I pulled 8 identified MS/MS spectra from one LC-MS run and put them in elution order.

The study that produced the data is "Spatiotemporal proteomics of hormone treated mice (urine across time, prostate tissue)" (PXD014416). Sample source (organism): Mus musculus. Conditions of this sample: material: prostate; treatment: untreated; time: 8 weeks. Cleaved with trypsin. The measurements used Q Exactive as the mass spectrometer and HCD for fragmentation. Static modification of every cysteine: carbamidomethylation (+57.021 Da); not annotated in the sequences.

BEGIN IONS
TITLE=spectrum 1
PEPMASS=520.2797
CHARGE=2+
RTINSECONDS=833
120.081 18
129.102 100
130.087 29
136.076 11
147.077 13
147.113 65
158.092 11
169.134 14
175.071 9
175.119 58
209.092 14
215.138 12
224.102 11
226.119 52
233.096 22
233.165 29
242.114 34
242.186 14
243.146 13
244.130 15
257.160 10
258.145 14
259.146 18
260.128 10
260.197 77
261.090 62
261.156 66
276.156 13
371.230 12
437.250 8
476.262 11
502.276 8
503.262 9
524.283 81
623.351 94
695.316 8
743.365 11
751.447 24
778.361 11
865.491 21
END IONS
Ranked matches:
* SSNKVSYVR - firm
Calculated monoisotopic mass: 1038.5458 Da
Precursor error: -0.9 ppm
Cleavages seen: 6 of 8
Observed mass: 1038.545 Da
Stretches of unproven order: Y7-V8
Peak labels: {"y5": 623.351, "y4": 524.283, "y1": 175.119, "y6": 751.447, "y7": 865.491, "a2": 147.077, "y1-NH3": 158.092, "immonium Y": 136.076, "y2-NH3": 257.160, "b2": 175.071, "y3": 437.250}

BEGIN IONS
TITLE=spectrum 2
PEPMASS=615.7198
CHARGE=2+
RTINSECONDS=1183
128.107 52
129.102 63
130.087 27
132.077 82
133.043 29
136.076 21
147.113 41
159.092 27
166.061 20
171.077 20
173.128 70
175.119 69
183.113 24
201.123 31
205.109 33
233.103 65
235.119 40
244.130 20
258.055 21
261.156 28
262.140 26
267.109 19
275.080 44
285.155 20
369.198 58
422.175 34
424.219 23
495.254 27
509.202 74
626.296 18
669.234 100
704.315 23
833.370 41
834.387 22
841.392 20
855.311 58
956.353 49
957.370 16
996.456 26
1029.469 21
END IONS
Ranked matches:
* NCTWCSCDK - firm
Calculated monoisotopic mass: 1229.4264 Da
Precursor error: -1.1 ppm
Cleavages seen: 7 of 8
Observed mass: 1229.425 Da
Stretches of unproven order: N1-C2
Peak labels: {"y5": 669.234, "y4": 509.202, "y1-H2O": 129.102, "y6": 855.311, "y7": 956.353, "b2": 275.080, "y1": 147.113, "y3": 422.175, "immonium C(cam)": 133.043, "y1-NH3": 130.087, "immonium W": 159.092, "y2": 262.140, "b2-NH3": 258.055, "y2-H2O": 244.130}

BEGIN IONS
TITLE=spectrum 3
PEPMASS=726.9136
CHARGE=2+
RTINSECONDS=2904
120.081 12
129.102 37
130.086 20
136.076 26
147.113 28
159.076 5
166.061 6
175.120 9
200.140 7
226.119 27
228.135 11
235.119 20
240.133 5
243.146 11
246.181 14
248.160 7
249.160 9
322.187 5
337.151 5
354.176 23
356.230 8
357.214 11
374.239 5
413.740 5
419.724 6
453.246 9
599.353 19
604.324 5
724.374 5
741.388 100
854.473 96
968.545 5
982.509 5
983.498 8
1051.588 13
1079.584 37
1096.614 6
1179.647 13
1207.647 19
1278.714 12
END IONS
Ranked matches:
* LNLREDIPQQVK - firm
Calculated monoisotopic mass: 1451.8096 Da
Precursor error: +2.1 ppm
Cleavages seen: 6 of 11
Observed mass: 1451.813 Da
Stretches of unproven order: L1-N2, L3-D6, P8-Q9
Peak labels: {"b6": 741.388, "b7": 854.473, "b9": 1079.584, "y1-H2O": 129.102, "y1": 147.113, "internal PQ": 226.119, "internal PQQ": 354.176, "y1-NH3": 130.086, "b10": 1207.647, "y5": 599.353, "y2": 246.181, "a9": 1051.588, "a10": 1179.647, "b2": 228.135, "y3-NH3": 357.214, "internal PQQV": 453.246, "y3-H2O": 356.230, "a2": 200.140, "b10^2": 604.324, "y3": 374.239}

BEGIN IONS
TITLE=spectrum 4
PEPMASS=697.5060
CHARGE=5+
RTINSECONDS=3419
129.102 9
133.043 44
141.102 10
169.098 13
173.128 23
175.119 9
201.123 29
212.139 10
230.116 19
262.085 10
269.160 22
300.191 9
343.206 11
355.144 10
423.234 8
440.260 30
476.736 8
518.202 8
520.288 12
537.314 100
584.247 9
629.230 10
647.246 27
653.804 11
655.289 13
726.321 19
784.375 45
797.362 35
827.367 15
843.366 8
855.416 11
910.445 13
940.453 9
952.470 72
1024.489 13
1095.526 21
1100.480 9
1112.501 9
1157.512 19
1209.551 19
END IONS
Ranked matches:
* TQAGCEITCPVNSHYELCGPPCPASCPPPAR - good
Calculated monoisotopic mass: 3482.4934 Da
Precursor error: +0.1 ppm
Cleavages seen: 13 of 30
Observed mass: 3482.494 Da
Stretches of unproven order: T1-Q2, A3-C5, I7-G19, S25-C26, P29-A30
Peak labels: {"y5": 537.314, "y9": 952.470, "y7": 784.375, "immonium C(cam)": 133.043, "y4": 440.260, "b6": 647.246, "y5^2": 269.160, "y11": 1209.551, "b2": 230.116, "internal PA": 169.098, "y5-NH3": 520.288, "y8": 855.416, "y3": 343.206, "y12^2": 653.804, "internal PPC": 355.144, "b6-H2O": 629.230, "internal PA-CO": 141.102, "internal TC": 262.085, "y10": 1112.501, "y1": 175.119, "y4-NH3": 423.234, "b5": 518.202, "y9^2": 476.736, "b8-H2O": 843.366}

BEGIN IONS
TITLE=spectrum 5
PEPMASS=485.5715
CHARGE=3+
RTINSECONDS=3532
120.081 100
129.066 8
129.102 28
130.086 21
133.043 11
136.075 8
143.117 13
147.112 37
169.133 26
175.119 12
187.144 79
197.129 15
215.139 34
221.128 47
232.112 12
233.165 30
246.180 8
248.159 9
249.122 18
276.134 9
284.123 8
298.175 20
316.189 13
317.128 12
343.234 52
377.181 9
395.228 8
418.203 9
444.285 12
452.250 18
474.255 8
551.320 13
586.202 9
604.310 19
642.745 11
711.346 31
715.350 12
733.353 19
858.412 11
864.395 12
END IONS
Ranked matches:
* TITFQMECTPVK - firm
Calculated monoisotopic mass: 1453.6945 Da
Precursor error: -1.3 ppm
Cleavages seen: 9 of 11
Observed mass: 1453.693 Da
Stretches of unproven order: T1-I2, F4-Q5
Peak labels: {"immonium F": 120.081, "a2": 187.144, "y3": 343.234, "internal TF-CO": 221.128, "y1": 147.112, "b2": 215.139, "y1-H2O": 129.102, "y1-NH3": 130.086, "b3-H2O": 298.175, "y5": 604.310, "y6": 733.353, "internal TF": 249.122, "b2-H2O": 197.129, "b3": 316.189, "y6-H2O": 715.350, "y4": 444.285, "y7": 864.395, "immonium C(cam)": 133.043, "internal TFQ": 377.181, "internal FQ": 276.134, "y2": 246.180}

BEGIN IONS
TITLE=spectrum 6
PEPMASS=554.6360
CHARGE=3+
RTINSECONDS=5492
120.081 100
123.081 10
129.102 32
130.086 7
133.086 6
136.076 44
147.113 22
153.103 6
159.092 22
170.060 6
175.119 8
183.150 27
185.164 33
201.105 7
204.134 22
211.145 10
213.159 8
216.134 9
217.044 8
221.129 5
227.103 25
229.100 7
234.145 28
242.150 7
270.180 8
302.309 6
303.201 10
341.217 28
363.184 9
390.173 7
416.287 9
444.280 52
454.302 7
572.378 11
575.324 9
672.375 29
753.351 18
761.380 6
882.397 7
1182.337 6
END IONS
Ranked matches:
* VIQLYPEFPMPISK - firm
Calculated monoisotopic mass: 1660.8899 Da
Precursor error: -2.2 ppm
Cleavages seen: 8 of 13
Observed mass: 1660.886 Da
Stretches of unproven order: V1-I2, Y5-F8, P11-I12
Peak labels: {"immonium F": 120.081, "y4": 444.280, "immonium Y": 136.076, "a2": 185.164, "y1-H2O": 129.102, "y6": 672.375, "b3": 341.217, "y2": 234.145, "internal PI-CO": 183.150, "internal PE": 227.103, "y1": 147.113, "internal PI": 211.145, "y5": 575.324, "y2-H2O": 216.134, "b2": 213.159, "internal PM": 229.100, "internal IQ": 242.150, "b4": 454.302, "y1-NH3": 130.086, "internal PM-CO": 201.105}

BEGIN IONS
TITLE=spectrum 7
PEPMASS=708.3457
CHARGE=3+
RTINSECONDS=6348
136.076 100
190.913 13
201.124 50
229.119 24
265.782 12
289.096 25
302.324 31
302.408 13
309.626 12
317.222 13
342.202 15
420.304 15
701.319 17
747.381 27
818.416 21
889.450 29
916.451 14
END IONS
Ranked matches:
* DILCQALADYAAACQAAGIK - good
Calculated monoisotopic mass: 2122.0187 Da
Precursor error: -1.6 ppm
Cleavages seen: 7 of 19
Observed mass: 2122.015 Da
Stretches of unproven order: D1-I2, C4-A6, L7-A11, C14-A17, G18-K20
Peak labels: {"immonium Y": 136.076, "a2": 201.124, "y9": 889.450, "y7": 747.381, "internal CQ": 289.096, "b2": 229.119, "y8": 818.416, "b6": 701.319, "b3": 342.202, "y3": 317.222}

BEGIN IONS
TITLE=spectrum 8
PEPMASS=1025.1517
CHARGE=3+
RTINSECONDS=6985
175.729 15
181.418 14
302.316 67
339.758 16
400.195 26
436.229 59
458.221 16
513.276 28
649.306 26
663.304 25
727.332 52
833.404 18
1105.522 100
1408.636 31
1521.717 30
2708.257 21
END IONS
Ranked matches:
* RQDLPHGYDGWQVLDSTPQEISDGGFR - good
Calculated monoisotopic mass: 3072.4326 Da
Precursor error: +0.2 ppm
Cleavages seen: 8 of 26
Observed mass: 3072.433 Da
Stretches of unproven order: R1-D3, P5-W11, D15-T17, P18-D23, G24-R27
Peak labels: {"y10": 1105.522, "y4": 436.229, "b12^2": 727.332, "y13": 1408.636, "y14": 1521.717, "b4": 513.276, "b3": 400.195, "b11^2": 663.304, "b14^2": 833.404, "internal QEIS": 458.221}